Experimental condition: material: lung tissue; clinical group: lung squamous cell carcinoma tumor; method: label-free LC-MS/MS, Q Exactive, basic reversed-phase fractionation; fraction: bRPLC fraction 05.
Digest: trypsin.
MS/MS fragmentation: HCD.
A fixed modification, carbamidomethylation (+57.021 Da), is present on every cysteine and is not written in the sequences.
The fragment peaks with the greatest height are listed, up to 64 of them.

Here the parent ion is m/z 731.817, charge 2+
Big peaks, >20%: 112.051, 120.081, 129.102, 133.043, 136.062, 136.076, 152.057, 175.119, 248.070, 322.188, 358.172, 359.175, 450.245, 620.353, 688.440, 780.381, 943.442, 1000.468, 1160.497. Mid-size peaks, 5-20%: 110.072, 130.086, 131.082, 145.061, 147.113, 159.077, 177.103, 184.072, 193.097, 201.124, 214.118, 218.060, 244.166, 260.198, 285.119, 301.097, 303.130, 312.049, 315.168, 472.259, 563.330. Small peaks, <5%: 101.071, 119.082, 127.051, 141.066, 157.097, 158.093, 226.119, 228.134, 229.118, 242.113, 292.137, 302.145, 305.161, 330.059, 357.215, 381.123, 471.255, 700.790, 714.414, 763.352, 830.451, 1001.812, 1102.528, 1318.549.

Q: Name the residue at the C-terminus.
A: Arginine, R.

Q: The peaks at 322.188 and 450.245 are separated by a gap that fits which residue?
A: Here the gap is 128.057, a match for glutamine (Q) with its residue mass of 128.059.

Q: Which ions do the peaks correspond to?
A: 175.119 y1 +R | 322.188 y2 +F | 450.245 y3 +Q | 563.330 y4 +L | 620.353 y5 +G | 780.381 y6 +C | 943.442 y7 +Y | 1000.468 y8 +G | 1160.497 y9 +C | 145.061 b1 +(carb)-T | 303.130 b3 +GT | 158.093 y1-NH3 | 305.161 y2-NH3 | 763.352 y6-NH3 | 184.072 b2-H2O | 285.119 b3-H2O | 381.123 int. CGY | 101.071 imm. Q | 120.081 imm. F | 133.043 imm. C(cam) | 136.076 imm. Y

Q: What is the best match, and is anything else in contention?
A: (carb)-TGTCGYCGLQFR
Chance of being right: 99%

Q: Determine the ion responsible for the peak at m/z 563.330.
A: The m/z 563.330 peak is y4, meaning the last 4 residues (LQFR), charge 1+.